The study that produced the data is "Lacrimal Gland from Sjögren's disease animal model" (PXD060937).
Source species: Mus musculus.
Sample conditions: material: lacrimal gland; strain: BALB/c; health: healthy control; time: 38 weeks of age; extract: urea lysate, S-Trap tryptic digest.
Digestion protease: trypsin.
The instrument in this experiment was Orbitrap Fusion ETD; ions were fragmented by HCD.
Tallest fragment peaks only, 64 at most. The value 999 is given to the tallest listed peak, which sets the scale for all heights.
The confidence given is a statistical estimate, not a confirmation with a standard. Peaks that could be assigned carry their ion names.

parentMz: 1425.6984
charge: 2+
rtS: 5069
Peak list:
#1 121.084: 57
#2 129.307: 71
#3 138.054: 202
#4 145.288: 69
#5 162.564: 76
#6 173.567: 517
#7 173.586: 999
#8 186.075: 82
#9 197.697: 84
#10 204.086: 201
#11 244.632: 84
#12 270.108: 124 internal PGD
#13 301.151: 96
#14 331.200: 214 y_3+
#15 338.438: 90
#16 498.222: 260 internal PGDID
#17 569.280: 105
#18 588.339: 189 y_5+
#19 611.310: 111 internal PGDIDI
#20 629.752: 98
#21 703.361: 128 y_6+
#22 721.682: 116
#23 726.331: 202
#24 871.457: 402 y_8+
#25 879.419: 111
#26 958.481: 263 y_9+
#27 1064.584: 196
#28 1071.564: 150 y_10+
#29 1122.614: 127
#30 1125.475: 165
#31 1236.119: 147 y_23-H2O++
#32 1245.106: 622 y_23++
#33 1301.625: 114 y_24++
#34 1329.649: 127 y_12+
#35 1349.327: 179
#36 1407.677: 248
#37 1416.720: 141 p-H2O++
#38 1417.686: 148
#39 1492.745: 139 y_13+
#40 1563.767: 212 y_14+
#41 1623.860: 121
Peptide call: FTLPGDIDIDSIAYEELSPADKEPSK
Confidence: 90%
Modified residues: none
Elemental formula: C127H196N28O46
Theoretical neutral mass: 2849.3859 Da
Source protein: Neuroblastoma amplified sequence (Nbas, E9Q411)
Protein positions: 626-651
Neutral mass: 2849.382 Da
Residues whose order the peaks leave open: F1-T2, P4-I12, P19-A20, K22-E23, P24-K26